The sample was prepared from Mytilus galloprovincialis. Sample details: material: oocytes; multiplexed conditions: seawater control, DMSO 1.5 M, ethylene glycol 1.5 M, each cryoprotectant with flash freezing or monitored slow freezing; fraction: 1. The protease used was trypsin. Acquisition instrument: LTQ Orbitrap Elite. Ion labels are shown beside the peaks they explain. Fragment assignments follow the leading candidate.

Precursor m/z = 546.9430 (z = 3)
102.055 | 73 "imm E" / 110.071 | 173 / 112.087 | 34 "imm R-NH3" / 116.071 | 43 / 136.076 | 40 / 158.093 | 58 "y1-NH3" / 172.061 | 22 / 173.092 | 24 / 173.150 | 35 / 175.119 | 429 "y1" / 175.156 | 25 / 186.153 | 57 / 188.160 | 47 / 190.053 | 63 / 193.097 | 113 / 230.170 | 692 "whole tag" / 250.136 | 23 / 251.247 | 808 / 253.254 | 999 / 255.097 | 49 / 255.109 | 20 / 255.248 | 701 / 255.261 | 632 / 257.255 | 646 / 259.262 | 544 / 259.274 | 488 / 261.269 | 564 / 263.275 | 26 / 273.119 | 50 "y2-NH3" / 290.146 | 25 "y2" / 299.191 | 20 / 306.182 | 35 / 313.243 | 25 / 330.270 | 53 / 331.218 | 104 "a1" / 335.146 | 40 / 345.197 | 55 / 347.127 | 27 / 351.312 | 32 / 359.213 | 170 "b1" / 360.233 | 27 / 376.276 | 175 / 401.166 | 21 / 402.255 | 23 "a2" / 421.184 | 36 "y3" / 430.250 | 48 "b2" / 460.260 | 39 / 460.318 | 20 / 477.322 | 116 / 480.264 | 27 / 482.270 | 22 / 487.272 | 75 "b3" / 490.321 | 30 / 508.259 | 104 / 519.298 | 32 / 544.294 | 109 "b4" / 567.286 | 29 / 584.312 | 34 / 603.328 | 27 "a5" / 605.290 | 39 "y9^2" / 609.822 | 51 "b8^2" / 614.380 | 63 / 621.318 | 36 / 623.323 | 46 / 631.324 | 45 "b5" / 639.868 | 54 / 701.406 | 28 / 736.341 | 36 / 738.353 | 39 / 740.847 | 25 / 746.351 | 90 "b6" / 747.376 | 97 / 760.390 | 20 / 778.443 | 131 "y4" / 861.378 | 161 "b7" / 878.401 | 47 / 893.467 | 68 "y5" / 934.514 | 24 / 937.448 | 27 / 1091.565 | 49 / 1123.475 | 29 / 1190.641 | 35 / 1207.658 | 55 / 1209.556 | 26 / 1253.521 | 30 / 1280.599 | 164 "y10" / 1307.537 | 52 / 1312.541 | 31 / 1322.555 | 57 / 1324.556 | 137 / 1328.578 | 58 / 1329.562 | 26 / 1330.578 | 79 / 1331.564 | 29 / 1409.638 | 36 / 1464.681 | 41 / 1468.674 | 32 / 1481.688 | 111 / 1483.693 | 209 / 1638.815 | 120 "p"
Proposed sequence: [TMT6plex]-EAGGSDDK[TMT6plex]MDR
Estimated confidence: almost certain, 99%
Modifications: a TMT 6/10/11-plex tag on the N-terminus and a TMT 6/10/11-plex tag on K8; Chemical formula: C60[13C]8H113N17[15N]2O25S; Theoretical neutral mass: 1637.8085 Da; Precursor mass error: -0.8 ppm; Explained intensity: 24%; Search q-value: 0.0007; Residues whose order the peaks leave open: none